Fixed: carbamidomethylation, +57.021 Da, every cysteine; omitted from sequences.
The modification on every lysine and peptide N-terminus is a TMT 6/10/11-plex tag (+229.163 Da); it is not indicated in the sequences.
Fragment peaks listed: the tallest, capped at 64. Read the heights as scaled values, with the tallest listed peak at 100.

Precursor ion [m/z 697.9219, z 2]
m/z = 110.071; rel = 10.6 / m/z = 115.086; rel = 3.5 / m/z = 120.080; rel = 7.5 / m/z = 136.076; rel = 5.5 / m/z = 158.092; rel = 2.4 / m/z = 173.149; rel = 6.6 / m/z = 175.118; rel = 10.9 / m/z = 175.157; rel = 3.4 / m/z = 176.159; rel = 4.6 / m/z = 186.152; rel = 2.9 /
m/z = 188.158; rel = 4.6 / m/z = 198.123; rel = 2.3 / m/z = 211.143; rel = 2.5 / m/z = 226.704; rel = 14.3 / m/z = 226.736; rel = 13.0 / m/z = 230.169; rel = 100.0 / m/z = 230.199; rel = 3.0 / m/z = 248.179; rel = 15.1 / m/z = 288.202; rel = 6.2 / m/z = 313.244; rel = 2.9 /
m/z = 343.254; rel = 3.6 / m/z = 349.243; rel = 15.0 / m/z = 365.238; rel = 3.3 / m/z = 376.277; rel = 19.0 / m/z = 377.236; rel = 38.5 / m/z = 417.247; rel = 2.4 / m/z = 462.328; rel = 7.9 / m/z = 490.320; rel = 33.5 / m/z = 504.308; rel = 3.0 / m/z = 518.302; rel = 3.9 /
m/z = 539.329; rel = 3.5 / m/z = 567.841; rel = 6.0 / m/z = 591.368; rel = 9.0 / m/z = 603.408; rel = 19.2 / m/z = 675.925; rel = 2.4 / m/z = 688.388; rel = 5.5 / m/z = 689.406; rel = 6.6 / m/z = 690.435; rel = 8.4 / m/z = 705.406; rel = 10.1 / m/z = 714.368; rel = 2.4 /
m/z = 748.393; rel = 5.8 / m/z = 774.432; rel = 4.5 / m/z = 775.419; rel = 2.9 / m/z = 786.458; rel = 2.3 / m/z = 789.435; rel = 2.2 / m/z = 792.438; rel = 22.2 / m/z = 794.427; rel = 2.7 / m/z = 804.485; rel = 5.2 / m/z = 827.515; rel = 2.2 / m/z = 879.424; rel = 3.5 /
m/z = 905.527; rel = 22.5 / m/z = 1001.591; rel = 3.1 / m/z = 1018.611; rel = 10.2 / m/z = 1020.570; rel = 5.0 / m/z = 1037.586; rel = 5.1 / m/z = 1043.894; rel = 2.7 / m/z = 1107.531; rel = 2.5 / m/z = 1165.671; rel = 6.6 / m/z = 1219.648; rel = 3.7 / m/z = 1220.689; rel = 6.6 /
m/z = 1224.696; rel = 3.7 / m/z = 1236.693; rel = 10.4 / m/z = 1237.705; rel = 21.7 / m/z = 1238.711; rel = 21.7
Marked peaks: 376.28 = y1; 591.37 = y3; 705.41 = y4; 792.44 = y5; 1018.61 = y7; 377.24 = b1; 490.32 = b2; 603.41 = b3; 690.44 = b4; 804.49 = b5; 905.53 = b6; 688.39 = y4-NH3; 774.43 = y5-H2O; 775.42 = y5-NH3; 786.46 = b5-H2O; 349.24 = a1; 462.33 = a2; 689.41 = parent-NH3++; 120.08 = imm F; 230.17 = tag ion
Putative peptide: FILSNTNK
Confidence: almost certain
Modifications: only the fixed ones
Molecular formula: C58[13C]8H109N13[15N]2O17
Theoretical neutral mass: 1393.8335 Da
Error: -3.0 ppm
Explained intensity: 58%
Bond coverage: 7 of 7
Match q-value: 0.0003
Precursor neutral mass: 1393.829 Da
Residues the ladder does not order: none

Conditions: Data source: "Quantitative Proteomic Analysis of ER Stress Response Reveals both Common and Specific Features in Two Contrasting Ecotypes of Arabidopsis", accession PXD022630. The biological material was derived from Arabidopsis thaliana. Conditions of this sample: material: whole seedlings. Proteolysis was carried out with trypsin. Fragmentation: HCD; instrument: Q Exactive.